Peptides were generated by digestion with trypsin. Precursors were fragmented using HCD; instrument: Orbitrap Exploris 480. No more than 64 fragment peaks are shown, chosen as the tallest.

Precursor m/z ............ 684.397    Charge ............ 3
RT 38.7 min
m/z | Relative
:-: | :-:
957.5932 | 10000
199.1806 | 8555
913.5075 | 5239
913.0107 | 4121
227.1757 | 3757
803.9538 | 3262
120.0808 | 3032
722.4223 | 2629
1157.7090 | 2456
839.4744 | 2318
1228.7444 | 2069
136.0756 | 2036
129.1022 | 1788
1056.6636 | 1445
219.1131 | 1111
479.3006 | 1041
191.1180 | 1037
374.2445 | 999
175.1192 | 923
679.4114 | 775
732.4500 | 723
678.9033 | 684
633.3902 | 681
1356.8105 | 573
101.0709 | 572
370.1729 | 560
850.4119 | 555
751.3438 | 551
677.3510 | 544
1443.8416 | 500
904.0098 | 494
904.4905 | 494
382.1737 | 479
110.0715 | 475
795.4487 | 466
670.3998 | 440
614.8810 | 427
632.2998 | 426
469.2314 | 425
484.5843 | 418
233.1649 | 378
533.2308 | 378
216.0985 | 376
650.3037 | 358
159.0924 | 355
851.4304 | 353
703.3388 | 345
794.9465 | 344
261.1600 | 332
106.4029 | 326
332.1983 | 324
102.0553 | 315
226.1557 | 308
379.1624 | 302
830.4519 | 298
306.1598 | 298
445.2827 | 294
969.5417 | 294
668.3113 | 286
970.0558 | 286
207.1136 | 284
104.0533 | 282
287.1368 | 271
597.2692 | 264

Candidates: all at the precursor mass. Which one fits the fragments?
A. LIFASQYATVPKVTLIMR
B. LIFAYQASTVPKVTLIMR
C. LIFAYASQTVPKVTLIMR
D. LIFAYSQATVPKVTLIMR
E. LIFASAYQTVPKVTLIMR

Candidate D.

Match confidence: confident, 99%
Explained peaks: y1 (175.1192); y2 (306.1598); y6 (732.4500); y8 (957.5932); y8^2 (479.3006); y9 (1056.6636); y10 (1157.7090); y11 (1228.7444); y11^2 (614.8810); y12 (1356.8105); y12^2 (678.9033); y13 (1443.8416); y13^2 (722.4223); y14^2 (803.9538); y15^2 (839.4744); y16^2 (913.0107); y17^2 (969.5417); b2 (227.1757); b3 (374.2445); b4 (445.2827); y12-NH3^2 (670.3998); y14-H2O^2 (794.9465); y14-NH3^2 (795.4487); y16-H2O^2 (904.0098); y16-NH3^2 (904.4905); a2 (199.1806); int. FA-CO (191.1180); int. SQ (216.0985); int. FA (219.1131); int. PK (226.1557); int. IF-CO (233.1649); int. IF (261.1600); int. SQA (287.1368); int. IFA (332.1983); int. YSQ (379.1624); int. FAY (382.1737); Q immonium (101.0709); M immonium (104.0533); F immonium (120.0808); Y immonium (136.0756); y16^2 isotope (913.5075)